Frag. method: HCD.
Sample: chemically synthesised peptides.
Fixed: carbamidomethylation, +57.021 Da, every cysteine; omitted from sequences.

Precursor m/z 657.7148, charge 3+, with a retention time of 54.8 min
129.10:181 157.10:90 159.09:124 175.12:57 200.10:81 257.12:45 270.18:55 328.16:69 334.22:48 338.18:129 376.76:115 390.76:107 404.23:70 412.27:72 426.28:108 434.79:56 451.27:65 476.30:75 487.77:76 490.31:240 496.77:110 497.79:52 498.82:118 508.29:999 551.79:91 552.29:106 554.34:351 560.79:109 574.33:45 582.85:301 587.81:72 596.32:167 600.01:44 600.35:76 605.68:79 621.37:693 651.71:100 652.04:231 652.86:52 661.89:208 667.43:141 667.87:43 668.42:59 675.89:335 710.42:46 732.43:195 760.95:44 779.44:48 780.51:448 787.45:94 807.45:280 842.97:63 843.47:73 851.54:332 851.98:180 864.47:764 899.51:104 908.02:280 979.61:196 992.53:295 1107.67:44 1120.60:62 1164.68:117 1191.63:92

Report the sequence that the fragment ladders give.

The precursor is at m/z 657.7148, its charge is 3+, and its neutral mass is 1970.123 Da.

Beginning at water plus a proton (19.018), read the y ions from the C-terminus:
y1 175.12: +156.10 = R
y2 338.18: +163.06 = Y
y3 451.27: +113.09 = L/I
y4 508.29: +57.02 = G
y5 621.37: +113.08 = L/I
y6 807.45: +186.08 = W
y7 864.47: +57.02 = G
y8 992.53: +128.06 = Q
y9 1120.60: +128.07 = Q
y10 1191.63: +71.03 = A
How far from the last y ion to MH+? 779.50 = an unread stretch

Start at 1.007 (a proton) and follow the b series from the N-terminus:
b? 157.10: +156.09 = a gap (could be R, or G + V, in either order)
b? 270.18: +113.08 = L/I
b? 554.34: +284.16 = a gap (could be Q + R, in either order)
b? 667.43: +113.09 = L/I
b? 780.51: +113.08 = L/I
b? 851.54: +71.03 = A
b? 979.61: +128.07 = Q
b? 1107.67: +128.06 = Q
b? 1164.68: +57.01 = G

Sequence with mass gaps: {156.09}L{284.16}LLAQQGWLGLYR. I and L are not distinguished.

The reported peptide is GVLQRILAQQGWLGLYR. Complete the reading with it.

156.09 Da is GV, whose residues add up to 156.090.
284.16 Da is QR, whose residues add up to 284.160.
The whole peptide comes to 1970.121 Da, against 1970.123 measured.

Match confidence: high, 99%
Fragment assignments:
a2: 129.10
b2: 157.10
Imm-W: 159.09
y1: 175.12
AQ internal: 200.10
QQ internal: 257.12
b3: 270.18
AQQ internal: 328.16
b6++: 334.22
y2: 338.18
b7++: 390.76
y6++: 404.23
b8++: 426.28
y3: 451.27
b9++: 490.31
y8++: 496.77
y4: 508.29
y9-NH3++: 552.29
b5: 554.34
y9++: 560.79
b11-NH3++: 574.33
b11++: 582.85
y10-NH3++: 587.81
y10++: 596.32
y15+++: 605.68
y5: 621.37
parent-H2O+++: 651.71
parent-NH3+++: 652.04
y11++: 652.86
b6: 667.43
b12++: 675.89
b13++: 732.43
b7: 780.51
y13++: 787.45
y6: 807.45
y14-NH3++: 842.97
y14-NH3++ isotope: 843.47
b8: 851.54
y7: 864.47
y15-NH3++: 899.51
y15++: 908.02
b9: 979.61
y8: 992.53
b10: 1107.67
y9: 1120.60
b11: 1164.68
y10: 1191.63